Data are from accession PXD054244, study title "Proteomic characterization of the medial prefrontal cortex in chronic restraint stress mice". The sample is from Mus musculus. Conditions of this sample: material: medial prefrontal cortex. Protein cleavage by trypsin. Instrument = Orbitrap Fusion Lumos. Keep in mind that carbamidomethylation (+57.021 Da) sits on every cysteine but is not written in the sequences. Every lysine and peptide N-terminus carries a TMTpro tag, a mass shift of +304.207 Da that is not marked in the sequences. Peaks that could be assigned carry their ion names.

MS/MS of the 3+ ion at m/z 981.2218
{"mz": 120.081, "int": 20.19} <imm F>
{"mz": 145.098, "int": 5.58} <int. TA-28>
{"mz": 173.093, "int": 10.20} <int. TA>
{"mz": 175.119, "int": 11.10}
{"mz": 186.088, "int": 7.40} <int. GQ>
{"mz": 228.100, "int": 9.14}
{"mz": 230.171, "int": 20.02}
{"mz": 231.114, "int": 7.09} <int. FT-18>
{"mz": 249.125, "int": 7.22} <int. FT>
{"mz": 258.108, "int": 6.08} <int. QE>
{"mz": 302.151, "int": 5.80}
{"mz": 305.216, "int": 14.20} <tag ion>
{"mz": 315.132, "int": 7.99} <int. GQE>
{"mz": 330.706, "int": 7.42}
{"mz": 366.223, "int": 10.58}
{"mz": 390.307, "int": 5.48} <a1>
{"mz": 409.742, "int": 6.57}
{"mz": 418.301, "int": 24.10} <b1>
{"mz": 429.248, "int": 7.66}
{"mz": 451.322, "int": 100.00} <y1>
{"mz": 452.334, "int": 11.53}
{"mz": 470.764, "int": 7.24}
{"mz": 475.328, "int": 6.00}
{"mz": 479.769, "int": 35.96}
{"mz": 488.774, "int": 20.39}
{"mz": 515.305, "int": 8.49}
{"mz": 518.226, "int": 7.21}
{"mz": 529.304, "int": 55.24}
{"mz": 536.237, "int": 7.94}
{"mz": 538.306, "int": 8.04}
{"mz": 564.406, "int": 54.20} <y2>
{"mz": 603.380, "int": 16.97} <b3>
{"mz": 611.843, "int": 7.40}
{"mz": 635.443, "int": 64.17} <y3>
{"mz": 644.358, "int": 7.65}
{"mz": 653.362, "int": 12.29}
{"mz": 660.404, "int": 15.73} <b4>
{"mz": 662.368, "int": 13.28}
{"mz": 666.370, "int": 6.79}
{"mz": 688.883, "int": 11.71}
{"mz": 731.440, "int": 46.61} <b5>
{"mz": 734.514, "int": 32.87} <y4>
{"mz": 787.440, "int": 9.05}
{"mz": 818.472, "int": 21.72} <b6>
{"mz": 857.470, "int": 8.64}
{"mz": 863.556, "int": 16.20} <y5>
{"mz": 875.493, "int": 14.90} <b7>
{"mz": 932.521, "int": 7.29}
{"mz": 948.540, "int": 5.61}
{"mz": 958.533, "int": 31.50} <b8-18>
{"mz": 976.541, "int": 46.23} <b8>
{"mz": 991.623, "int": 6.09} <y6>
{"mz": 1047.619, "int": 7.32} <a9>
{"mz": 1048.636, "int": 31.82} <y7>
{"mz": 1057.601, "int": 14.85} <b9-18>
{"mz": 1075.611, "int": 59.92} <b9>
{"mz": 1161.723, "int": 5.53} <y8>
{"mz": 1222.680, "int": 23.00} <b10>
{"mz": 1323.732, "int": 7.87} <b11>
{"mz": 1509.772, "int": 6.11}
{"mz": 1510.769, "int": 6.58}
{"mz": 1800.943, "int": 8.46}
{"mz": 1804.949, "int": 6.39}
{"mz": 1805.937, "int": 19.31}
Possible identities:
- IGQGASGTVFTATDVALGQEVAIK (confidence 99%)
PTMs: only the fixed ones
Calculated monoisotopic mass: 2940.6417 Da
Share of listed intensity explained: 66%
From protein: Serine/threonine-protein kinase PAK 2 (Pak2, Q8CIN4)
Organism: Mus musculus